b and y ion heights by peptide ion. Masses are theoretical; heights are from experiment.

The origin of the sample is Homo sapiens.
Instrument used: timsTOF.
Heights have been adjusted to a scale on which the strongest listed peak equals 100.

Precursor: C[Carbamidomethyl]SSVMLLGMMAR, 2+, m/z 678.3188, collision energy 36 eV
248.070		52 = b2;
335.102		50 = b3;
377.197		41 = y3;
434.170		79 = b4;
508.237		63 = y4;
565.211		43 = b5;
565.258		60 = y5;
678.343		60 = y6;
791.427		63 = y7;
922.467		100 = y8;
1021.536		17 = y9;
1108.568		17 = y10;
1195.600		57 = y11

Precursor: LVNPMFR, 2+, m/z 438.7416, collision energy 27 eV
322.187		4 = y2;
327.203		21 = b3;
453.228		21 = y3;
550.281		100 = y4;
763.392		26 = y6

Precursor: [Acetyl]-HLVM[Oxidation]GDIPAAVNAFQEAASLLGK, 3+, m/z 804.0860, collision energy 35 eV
458.759		57 = y9++;
532.266		23 = b10++;
567.811		95 = y11++;
588.372		100 = y6;
596.286		80 = b5;
659.409		58 = y7;
788.451		30 = y8;
824.397		98 = b7;
916.510		68 = y9;
921.450		7 = b8;
1047.520		41 = b20++;
1063.524		27 = b10;
1063.578		30 = y10

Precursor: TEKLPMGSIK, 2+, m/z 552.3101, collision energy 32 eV
231.098		38 = b2;
260.197		41 = y2;
347.229		32 = y3;
404.250		36 = y4;
472.277		48 = b4;
535.291		47 = y5;
569.329		20 = b5;
632.344		100 = y6;
745.428		56 = y7;
844.423		26 = b8;
873.523		55 = y8;
1002.565		11 = y9

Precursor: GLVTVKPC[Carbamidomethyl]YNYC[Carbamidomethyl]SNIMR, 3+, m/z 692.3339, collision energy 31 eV
371.229		70 = b4;
620.318		53 = y5;
739.305		60 = y11++;
780.349		35 = y6;
803.352		20 = y12++;
852.886		27 = y13++;
855.476		9 = b8;
903.410		100 = y14++;
943.412		51 = y7;
952.944		37 = y15++;
1009.486		7 = y16++;
1018.539		42 = b9;
1057.455		24 = y8;
1132.582		57 = b10;
1477.602		19 = y11

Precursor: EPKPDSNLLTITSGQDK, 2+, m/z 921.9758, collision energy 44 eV
390.198		100 = y3;
447.220		49 = y4;
534.252		23 = y5;
635.299		91 = y6;
748.384		42 = y7;
768.352		42 = b7;
849.431		75 = y8;
962.515		36 = y9;
994.520		30 = b9;
1075.599		97 = y10;
1391.701		77 = y13;
1488.754		29 = y14

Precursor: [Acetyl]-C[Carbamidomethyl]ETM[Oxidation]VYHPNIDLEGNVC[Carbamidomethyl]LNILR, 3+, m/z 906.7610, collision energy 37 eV
401.287		70 = y3;
515.330		100 = y4;
628.414		56 = y5;
650.856		67 = y11++;
788.445		20 = y6;
887.513		29 = y7;
1001.556		47 = y8;
1058.578		63 = y9;
1187.620		36 = y10;
1415.731		41 = y12

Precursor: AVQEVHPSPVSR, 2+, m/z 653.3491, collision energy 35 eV
428.214		35 = b4;
527.282		45 = b5;
642.357		100 = y6;
664.341		23 = b6;
761.394		23 = b7;
779.416		59 = y7;
878.484		32 = y8;
1135.585		9 = y10;
1234.654		10 = y11

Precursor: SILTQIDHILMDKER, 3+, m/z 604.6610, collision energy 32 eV
339.666		24 = y5++;
432.257		56 = y3;
521.279		28 = y8++;
543.314		14 = b5;
547.283		28 = y4;
578.793		37 = y9++;
635.335		32 = y10++;
678.324		42 = y5;
690.863		17 = b12++;
699.364		40 = y11++;
749.888		100 = y12++;
791.408		69 = y6;
806.430		91 = y13++;
904.492		23 = y7;
908.484		27 = b8;
1041.551		21 = y8;
1156.578		31 = y9

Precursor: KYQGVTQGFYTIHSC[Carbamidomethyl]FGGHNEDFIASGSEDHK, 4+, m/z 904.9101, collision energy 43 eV
292.166		73 = b2;
420.224		51 = b3;
615.273		42 = y5;
672.295		39 = y6;
724.818		63 = y13++;
759.327		47 = y7;
830.364		100 = y8;
943.448		50 = y9;
959.451		57 = b16++;
1205.543		25 = y11;
1223.030		49 = y22++

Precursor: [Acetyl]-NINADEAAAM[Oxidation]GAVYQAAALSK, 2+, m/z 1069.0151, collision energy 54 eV
347.229		57 = y3;
418.266		100 = y4;
489.303		57 = y5;
560.340		78 = y6;
688.399		49 = y7;
851.462		61 = y8;
950.531		20 = y9

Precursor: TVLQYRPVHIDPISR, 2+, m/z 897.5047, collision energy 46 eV
442.266		36 = b4;
472.288		100 = y4;
587.315		51 = y5;
761.430		76 = b6;
1094.611		33 = b9;
1322.722		62 = b11

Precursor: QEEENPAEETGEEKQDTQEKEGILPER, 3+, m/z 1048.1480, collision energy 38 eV
516.194		53 = b4;
599.825		87 = y10++;
630.237		55 = b5;
650.349		62 = y11++;
684.404		33 = y6;
813.446		55 = y7;
1036.930		62 = b18++;
1257.104		100 = y22++